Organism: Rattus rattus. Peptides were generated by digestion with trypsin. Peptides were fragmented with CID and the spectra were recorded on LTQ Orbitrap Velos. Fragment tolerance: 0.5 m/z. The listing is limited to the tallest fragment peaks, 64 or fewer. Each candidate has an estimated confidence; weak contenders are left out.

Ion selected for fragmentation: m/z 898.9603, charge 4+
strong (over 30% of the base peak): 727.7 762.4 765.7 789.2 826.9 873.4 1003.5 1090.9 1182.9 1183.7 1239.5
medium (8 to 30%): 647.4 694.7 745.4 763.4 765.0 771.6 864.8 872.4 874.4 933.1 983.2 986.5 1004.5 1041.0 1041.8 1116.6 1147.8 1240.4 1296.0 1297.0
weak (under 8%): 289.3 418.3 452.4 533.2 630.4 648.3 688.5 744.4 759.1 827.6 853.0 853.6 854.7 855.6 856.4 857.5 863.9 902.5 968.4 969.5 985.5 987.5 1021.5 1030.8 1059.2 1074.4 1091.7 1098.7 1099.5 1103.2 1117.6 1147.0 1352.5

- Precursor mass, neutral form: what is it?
  3591.812 Da [(m/z − 1.00728) × 4].

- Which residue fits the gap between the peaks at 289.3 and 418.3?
  The separation is 129.0, consistent with glutamate (E) at residue mass 129.0.

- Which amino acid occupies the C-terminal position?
  That is arginine (R).

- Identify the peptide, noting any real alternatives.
  - [+304.2054]-M[+15.9949]PFDANK[+304.2054]LYC[+57.0215]SEVLAILLQDNDENR (very high)

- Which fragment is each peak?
  289.3: y2
418.3: y3
452.4: b1
533.2: y4
630.4: y5-17
647.4: y5
648.3: y5 13C
744.4: y6-18
745.4: y6-17
762.4: y6
763.4: y6 13C
771.6: b8(2+)
853.0: b9(2+)
864.8: y15(2+)
872.4: y7-18
873.4: y7-17
874.4: y7-17 13C
933.1: b10(2+)
985.5: y8-18
986.5: y8-17
987.5: y8-17 13C
1003.5: y8
1004.5: y8 13C
1041.0: b12(2+)
1090.9: b13(2+)
1098.7: y9-18
1099.5: y9-17
1116.6: y9
1117.6: y9 13C
1182.9: b15(2+)
1239.5: b16(2+)
1296.0: b17(2+)
1352.5: b18(2+)